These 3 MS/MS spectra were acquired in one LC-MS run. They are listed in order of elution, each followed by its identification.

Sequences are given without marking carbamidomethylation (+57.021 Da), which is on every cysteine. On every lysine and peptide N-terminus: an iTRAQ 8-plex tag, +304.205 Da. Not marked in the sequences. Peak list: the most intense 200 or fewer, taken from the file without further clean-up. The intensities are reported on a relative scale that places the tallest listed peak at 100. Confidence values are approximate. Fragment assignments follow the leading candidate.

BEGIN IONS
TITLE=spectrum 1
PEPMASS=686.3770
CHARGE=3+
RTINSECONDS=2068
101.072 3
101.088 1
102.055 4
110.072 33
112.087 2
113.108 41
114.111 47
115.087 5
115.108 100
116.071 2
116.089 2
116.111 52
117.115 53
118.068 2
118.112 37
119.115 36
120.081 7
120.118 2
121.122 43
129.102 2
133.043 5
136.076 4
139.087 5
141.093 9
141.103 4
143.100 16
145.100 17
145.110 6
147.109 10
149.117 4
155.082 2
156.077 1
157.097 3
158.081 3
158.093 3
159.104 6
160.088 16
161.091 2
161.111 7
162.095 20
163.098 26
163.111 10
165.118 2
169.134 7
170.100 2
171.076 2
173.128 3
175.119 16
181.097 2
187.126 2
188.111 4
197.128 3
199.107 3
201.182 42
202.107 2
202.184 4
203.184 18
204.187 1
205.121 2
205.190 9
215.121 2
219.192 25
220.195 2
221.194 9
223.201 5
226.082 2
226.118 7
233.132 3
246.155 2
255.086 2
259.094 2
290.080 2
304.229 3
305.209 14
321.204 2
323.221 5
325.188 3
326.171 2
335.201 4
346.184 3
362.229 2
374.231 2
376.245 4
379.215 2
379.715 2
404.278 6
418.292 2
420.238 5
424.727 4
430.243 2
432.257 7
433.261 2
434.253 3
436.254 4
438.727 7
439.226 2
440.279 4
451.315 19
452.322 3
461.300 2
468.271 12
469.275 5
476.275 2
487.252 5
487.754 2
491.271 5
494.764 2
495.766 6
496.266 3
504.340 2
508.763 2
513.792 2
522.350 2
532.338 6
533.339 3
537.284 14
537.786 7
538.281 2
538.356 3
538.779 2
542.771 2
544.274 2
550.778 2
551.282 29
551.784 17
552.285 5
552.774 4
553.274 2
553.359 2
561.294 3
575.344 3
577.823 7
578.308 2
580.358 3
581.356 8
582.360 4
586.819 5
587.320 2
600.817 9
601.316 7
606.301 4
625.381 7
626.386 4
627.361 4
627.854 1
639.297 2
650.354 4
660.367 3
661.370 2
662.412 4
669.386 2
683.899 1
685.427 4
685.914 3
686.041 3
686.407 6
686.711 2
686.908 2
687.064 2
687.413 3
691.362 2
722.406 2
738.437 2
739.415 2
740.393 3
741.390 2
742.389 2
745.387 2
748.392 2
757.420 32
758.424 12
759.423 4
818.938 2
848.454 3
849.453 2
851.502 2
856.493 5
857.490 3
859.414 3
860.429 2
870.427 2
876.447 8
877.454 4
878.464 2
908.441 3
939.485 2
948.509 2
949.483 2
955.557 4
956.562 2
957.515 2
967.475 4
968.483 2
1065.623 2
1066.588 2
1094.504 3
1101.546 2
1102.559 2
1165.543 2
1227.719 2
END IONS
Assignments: 175.119 [y1] | 432.257 [y4] | 561.294 [y5] | 660.367 [y6] | 757.420 [y7] | 379.215 [y7 2+] | 856.493 [y8] | 955.557 [y9] | 818.938 [y15 2+] | 420.238 [b1] | 691.362 [b3] | 346.184 [b3 2+] | 748.392 [b4] | 876.447 [b5] | 438.727 [b5 2+] | 487.252 [b6 2+] | 1101.546 [b7] | 551.282 [b7 2+] | 600.817 [b8 2+] | 650.354 [b9 2+] | 158.093 [y1-NH3] | 544.274 [y5-NH3] | 739.415 [y7-H2O] | 740.393 [y7-NH3] | 1066.588 [y10-NH3] | 859.414 [b5-NH3] | 542.771 [b7-NH3 2+] | 848.454 [a5] | 686.041 [prec 3+] | 325.188 [internal-PQV] | 326.171 [internal-PVE] | 101.072 [Imm-Q] | 102.055 [Imm-E] | 112.087 [Imm-R-NH3] | 113.108 [reporter ion] | 114.111 [reporter ion] | 115.108 [reporter ion] | 116.111 [reporter ion] | 117.115 [reporter ion] | 118.112 [reporter ion] | 119.115 [reporter ion] | 120.118 [reporter ion] | 121.122 [reporter ion] | 379.715 [y7 2+ isotope] | 433.261 [y4 isotope] | 439.226 [b5 2+ isotope] | 487.754 [b6 2+ isotope] | 551.784 [b7 2+ isotope] | 552.285 [b7 2+ 2nd isotope] | 601.316 [b8 2+ isotope] | 661.370 [y6 isotope] | 741.390 [y7-NH3 isotope] | 742.389 [y7-NH3 2nd isotope] | 758.424 [y7 isotope] | 759.423 [y7 2nd isotope] | 849.453 [a5 isotope] | 857.490 [y8 isotope] | 877.454 [b5 isotope] | 878.464 [b5 2nd isotope] | 956.562 [y9 isotope]
Matches:
1. DRDGQPQVVPVEGSLR with an M+1 precursor 0.99
Organism: Homo sapiens

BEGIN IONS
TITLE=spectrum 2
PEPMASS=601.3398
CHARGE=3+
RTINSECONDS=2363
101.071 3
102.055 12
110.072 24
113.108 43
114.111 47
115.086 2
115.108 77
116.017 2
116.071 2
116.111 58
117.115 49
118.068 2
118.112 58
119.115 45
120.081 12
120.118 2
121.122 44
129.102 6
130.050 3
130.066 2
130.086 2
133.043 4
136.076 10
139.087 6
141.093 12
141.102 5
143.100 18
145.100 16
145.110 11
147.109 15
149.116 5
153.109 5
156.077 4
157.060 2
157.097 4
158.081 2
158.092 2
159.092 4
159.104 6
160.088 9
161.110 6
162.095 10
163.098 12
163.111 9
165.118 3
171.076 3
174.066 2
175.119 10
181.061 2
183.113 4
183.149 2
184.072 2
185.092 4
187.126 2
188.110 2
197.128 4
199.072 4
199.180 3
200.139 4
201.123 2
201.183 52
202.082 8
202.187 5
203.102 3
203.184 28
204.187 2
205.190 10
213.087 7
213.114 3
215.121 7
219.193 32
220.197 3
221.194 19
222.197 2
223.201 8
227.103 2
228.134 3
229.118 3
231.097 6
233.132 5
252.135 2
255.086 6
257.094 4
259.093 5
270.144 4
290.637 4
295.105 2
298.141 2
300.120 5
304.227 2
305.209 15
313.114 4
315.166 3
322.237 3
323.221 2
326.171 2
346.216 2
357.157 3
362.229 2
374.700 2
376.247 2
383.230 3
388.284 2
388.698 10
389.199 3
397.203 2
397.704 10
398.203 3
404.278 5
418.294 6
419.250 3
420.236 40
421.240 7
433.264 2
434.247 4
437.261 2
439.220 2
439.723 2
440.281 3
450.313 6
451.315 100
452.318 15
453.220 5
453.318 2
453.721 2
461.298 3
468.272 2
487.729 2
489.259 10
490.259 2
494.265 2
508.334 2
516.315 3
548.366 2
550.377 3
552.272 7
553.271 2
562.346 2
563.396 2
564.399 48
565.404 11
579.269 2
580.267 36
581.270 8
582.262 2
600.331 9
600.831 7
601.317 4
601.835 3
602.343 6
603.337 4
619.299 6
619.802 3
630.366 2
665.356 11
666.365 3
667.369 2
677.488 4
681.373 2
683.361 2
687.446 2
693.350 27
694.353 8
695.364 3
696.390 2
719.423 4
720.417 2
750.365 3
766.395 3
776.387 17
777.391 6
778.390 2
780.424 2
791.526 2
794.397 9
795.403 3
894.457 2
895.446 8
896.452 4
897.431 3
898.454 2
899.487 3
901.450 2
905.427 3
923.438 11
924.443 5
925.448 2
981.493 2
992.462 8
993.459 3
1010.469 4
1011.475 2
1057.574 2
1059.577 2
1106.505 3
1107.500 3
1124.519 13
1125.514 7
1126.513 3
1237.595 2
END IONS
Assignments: 451.315 [y1] | 564.399 [y2] | 677.488 [y3] | 791.526 [y4] | 420.236 [b1] | 580.267 [b2] | 693.350 [b3] | 794.397 [b4] | 923.438 [b5] | 1010.469 [b6] | 1124.519 [b7] | 1237.595 [b8] | 776.387 [b4-H2O] | 905.427 [b5-H2O] | 992.462 [b6-H2O] | 1106.505 [b7-H2O] | 552.272 [a2] | 665.356 [a3] | 895.446 [a5] | 315.166 [internal-SNL] | 102.055 [Imm-E] | 133.043 [Imm-C(cam)] | 305.209 [whole tag] | 113.108 [reporter ion] | 114.111 [reporter ion] | 115.108 [reporter ion] | 116.111 [reporter ion] | 117.115 [reporter ion] | 118.112 [reporter ion] | 119.115 [reporter ion] | 120.118 [reporter ion] | 121.122 [reporter ion] | 421.240 [b1 isotope] | 452.318 [y1 isotope] | 453.318 [y1 2nd isotope] | 553.271 [a2 isotope] | 565.404 [y2 isotope] | 581.270 [b2 isotope] | 666.365 [a3 isotope] | 667.369 [a3 2nd isotope] | 694.353 [b3 isotope] | 777.391 [b4-H2O isotope] | 778.390 [b4-H2O 2nd isotope] | 795.403 [b4 isotope] | 896.452 [a5 isotope] | 924.443 [b5 isotope] | 925.448 [b5 2nd isotope] | 993.459 [b6-H2O isotope] | 1011.475 [b6 isotope] | 1107.500 [b7-H2O isotope] | 1125.514 [b7 isotope] | 1126.513 [b7 2nd isotope]
Matches:
1. DCLTESNLIK with an M+1 precursor 0.99
Organism: Homo sapiens

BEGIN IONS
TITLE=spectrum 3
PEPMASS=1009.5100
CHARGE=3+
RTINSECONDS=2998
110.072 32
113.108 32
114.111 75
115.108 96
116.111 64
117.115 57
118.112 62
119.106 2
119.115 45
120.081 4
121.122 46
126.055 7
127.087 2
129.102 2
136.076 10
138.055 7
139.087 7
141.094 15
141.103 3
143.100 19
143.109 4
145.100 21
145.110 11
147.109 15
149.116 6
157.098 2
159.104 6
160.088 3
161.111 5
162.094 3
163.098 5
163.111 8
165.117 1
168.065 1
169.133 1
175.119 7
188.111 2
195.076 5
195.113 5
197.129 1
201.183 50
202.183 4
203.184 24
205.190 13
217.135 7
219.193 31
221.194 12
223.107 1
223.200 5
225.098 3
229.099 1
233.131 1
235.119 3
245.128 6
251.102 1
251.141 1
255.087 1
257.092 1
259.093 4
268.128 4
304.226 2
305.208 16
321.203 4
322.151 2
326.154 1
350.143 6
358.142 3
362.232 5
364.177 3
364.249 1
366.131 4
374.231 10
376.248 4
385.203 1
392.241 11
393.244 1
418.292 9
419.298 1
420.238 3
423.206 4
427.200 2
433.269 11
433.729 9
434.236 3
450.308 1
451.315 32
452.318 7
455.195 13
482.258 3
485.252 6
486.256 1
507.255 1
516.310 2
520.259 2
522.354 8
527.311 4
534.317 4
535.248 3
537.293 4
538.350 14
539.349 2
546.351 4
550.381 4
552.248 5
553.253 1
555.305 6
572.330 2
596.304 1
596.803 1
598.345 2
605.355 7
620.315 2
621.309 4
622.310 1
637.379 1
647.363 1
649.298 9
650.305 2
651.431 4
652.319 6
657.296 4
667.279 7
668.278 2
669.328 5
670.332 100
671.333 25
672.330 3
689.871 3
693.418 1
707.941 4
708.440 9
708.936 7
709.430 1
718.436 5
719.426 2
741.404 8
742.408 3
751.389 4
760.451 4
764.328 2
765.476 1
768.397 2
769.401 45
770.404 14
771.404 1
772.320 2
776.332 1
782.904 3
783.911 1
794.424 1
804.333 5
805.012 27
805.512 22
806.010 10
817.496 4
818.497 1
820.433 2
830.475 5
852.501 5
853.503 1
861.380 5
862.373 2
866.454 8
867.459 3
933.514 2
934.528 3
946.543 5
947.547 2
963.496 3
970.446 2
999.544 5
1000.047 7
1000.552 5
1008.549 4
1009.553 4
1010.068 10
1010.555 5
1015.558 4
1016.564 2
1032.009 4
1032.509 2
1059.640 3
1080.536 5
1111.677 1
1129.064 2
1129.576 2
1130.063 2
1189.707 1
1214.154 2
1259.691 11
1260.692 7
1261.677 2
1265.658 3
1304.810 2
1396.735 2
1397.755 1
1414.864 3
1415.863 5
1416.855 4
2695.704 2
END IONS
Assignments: 451.315 [y1] | 538.350 [y2] | 651.431 [y3] | 765.476 [y4] | 852.501 [y5] | 1015.558 [y6] | 1259.691 [y8] | 1396.735 [y9] | 1032.009 [y15 2+] | 1080.536 [y16 2+] | 1129.064 [y17 2+] | 392.241 [b1] | 555.305 [b2] | 670.332 [b3] | 769.401 [b4] | 866.454 [b5] | 963.496 [b6] | 374.231 [y4-H2O 2+] | 689.871 [y9-H2O 2+] | 537.293 [b2-H2O] | 652.319 [b3-H2O] | 751.389 [b4-H2O] | 364.249 [a1] | 527.311 [a2] | 741.404 [a4] | 326.154 [internal-PPM] | 350.143 [internal-PDH] | 358.142 [internal-PME] | 423.206 [internal-PPPM] | 455.195 [internal-PPME] | 520.259 [internal-PPPPM] | 552.248 [internal-PPPME] | 649.298 [internal-PPPPME] | 110.072 [Imm-H] | 136.076 [Imm-Y] | 305.208 [whole tag] | 113.108 [reporter ion] | 114.111 [reporter ion] | 115.108 [reporter ion] | 116.111 [reporter ion] | 117.115 [reporter ion] | 118.112 [reporter ion] | 119.106 [reporter ion] | 119.115 [reporter ion] | 121.122 [reporter ion] | 393.244 [b1 isotope] | 452.318 [y1 isotope] | 539.349 [y2 isotope] | 553.253 [internal-PPPME isotope] | 650.305 [internal-PPPPME isotope] | 671.333 [b3 isotope] | 672.330 [b3 2nd isotope] | 742.408 [a4 isotope] | 770.404 [b4 isotope] | 771.404 [b4 2nd isotope] | 853.503 [y5 isotope] | 867.459 [b5 isotope] | 1016.564 [y6 isotope] | 1032.509 [y15 2+ isotope] | 1260.692 [y8 isotope]
Matches:
1. SYDVPPPPMEPDHPFYSNISK with an M+1 precursor 0.99

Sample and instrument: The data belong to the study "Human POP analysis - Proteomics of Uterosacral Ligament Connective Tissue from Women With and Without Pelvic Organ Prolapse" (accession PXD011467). In terms of species, the sample is from Homo sapiens. Conditions of this sample: material: uterosacral ligament connective tissue. Digestion: trypsin. The spectra were recorded on Q Exactive.